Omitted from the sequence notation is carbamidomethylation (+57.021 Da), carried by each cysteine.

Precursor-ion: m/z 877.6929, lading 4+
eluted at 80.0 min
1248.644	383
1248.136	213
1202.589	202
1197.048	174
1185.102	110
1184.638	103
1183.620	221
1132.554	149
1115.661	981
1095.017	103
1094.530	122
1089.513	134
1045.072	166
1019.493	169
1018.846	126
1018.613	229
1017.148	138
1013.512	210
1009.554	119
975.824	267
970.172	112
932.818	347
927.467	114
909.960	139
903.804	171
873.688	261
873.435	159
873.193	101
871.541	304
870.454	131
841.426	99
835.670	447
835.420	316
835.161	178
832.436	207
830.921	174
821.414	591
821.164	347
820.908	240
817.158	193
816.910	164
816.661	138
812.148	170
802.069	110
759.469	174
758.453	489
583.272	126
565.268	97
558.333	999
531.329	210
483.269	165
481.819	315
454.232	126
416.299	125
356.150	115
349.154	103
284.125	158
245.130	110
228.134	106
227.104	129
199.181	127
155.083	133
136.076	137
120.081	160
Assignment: LGGPEEESTIENYASRPEAFNTPFLNIDKLR
Chance of being right: 0.99
Lower-ranked matches: n/a
Theoretical neutral mass: 3506.7318 Da
Intensity explained: 73%
Bond coverage: 17 of 30
Protein: Keratinocyte differentiation-associated protein (KRTDAP, P60985)
Protein's organism: Homo sapiens
Observed mass: 3506.742 Da
Labelled peaks:
120.081 imm F
136.076 imm Y
155.083 GP internal
227.104 PE internal
228.134 b3
245.130 PF internal
284.125 GPE internal
349.154 NYA internal
416.299 y3
454.232 b5
531.329 y4
558.333 y9^2
565.268 b6-H2O
583.272 b6
758.453 y6
820.908 y28^4
821.164 y28^4 M+1
821.414 y28^4 M+2
832.436 y21^3
835.161 y29^4
835.420 y29^4 M+1
835.670 y29^4 M+2
871.541 y7
873.193 p-H2O^4
873.435 p-NH3^4
873.688 p-NH3^4 M+1
903.804 y23^3
932.818 y24^3
975.824 y25^3
1009.554 y17^2
1018.613 y8
1018.846 y26^3
1045.072 y18^2
1089.513 b20^2
1115.661 y9
1183.620 y20^2
1197.048 b22^2
1248.136 y21^2
1248.644 y21^2 M+1

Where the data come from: Origin (species): Homo sapiens. Fragmentation by HCD.